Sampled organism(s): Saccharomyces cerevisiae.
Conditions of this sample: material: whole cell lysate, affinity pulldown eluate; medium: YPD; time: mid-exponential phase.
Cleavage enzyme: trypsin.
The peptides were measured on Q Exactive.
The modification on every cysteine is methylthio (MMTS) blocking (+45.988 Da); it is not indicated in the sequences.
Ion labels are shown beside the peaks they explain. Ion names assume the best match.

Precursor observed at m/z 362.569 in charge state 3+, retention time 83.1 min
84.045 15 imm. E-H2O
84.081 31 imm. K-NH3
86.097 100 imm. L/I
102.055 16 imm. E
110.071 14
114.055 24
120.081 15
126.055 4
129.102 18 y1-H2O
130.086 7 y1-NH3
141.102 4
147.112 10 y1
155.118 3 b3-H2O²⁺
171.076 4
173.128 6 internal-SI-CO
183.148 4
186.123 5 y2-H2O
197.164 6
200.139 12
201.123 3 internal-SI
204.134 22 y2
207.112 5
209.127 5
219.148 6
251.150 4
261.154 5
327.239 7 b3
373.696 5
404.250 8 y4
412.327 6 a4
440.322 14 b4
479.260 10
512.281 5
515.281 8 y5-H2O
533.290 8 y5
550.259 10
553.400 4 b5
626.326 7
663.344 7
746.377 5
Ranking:
* KVVILESIGK, confident, 99%
Molecular formula: C50H92N12O14
Calculated mass: 1084.6856 Da
Intensity explained: 64%
Bond coverage: 6 of 9
Protein: Pentafunctional AROM polypeptide (ARO1, P08566)
Residues: 372-381